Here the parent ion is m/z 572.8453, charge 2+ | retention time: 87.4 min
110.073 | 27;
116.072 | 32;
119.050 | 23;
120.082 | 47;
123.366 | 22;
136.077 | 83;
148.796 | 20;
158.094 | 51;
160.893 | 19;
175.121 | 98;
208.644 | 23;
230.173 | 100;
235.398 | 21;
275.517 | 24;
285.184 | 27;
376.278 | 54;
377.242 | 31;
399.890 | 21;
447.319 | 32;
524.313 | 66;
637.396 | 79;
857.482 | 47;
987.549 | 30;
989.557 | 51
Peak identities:
175.121	y1 +R
377.242	b1 +[TMT6plex]-F
524.313	b2 +F
637.396	b3 +L
857.482	b5 +YG
158.094	y1-NH3
120.082	Imm-F
136.077	Imm-Y
230.173	cleaved tag
Putative IDs:
- [TMT6plex]-FFLYGLR (95%)
Modified residues: a TMT 6/10/11-plex tag on the N-terminus; Formula: C55[13C]4H86N11[15N]O11; Calculated mass: 1143.6644 Da; Precursor error: +10.2 ppm; Explained intensity: 59%; Cleavages seen: 5 of 6; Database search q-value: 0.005; Observed mass: 1143.676 Da; Order not shown by the fragments: Y4-G5

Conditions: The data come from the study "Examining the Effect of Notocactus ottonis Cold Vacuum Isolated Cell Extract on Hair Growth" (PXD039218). Experimental condition: organism: Mus musculus; material: skin; treatment: vehicle (propylene glycol, ethanol, water); time: 1 week; fraction: 4. Enzyme used for proteolysis: trypsin. Acquisition details: instrument Q Exactive, fragmentation HCD.